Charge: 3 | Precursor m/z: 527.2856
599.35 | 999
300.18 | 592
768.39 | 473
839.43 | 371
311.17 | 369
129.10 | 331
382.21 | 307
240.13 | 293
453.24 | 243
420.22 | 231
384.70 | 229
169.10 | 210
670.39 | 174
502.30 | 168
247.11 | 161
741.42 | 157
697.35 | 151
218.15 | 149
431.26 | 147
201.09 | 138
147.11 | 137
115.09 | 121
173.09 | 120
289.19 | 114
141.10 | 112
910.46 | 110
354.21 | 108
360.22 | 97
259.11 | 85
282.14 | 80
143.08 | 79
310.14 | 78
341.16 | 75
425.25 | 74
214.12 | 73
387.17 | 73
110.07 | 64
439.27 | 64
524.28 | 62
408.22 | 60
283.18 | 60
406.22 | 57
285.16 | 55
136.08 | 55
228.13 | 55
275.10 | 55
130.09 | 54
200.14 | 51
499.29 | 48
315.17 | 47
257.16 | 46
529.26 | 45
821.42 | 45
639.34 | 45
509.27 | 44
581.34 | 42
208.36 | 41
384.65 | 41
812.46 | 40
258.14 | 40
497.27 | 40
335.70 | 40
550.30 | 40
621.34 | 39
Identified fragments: 115.09 internal AA-CO; 129.10 y1-H2O; 130.09 y1-NH3; 141.10 internal PA-CO; 143.08 internal AA; 147.11 y1; 169.10 internal PA; 173.09 a2; 200.14 y2-H2O; 201.09 b2; 214.12 internal AAA; 218.15 y2; 240.13 internal PAA; 258.14 internal EK; 285.16 internal AAAA; 289.19 y3; 300.18 y7++; 311.17 internal PAAA; 335.70 y8++; 360.22 y4; 382.21 internal PAAAA; 384.70 b8++; 420.22 b9++; 431.26 y5; 453.24 internal PAAAAA; 502.30 y6; 599.35 y7; 670.39 y8; 697.35 b7; 741.42 y9; 768.39 b8; 812.46 y10; 821.42 b9-H2O; 839.43 b9; 910.46 b10
Assignment: AEEKPAAAAAAPAAAAAK
Estimated confidence: firm, 99%
Elemental formula: C68H114N20O23; Calculated monoisotopic mass: 1578.8366 Da; Precursor error: -1.0 ppm; Precursor neutral mass: 1578.835 Da; Order taken from the database: A1-E2, E3-A7

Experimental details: Peptides were generated by digestion with trypsin. Mass spectrometer: Q Exactive. Fragmentation method: HCD.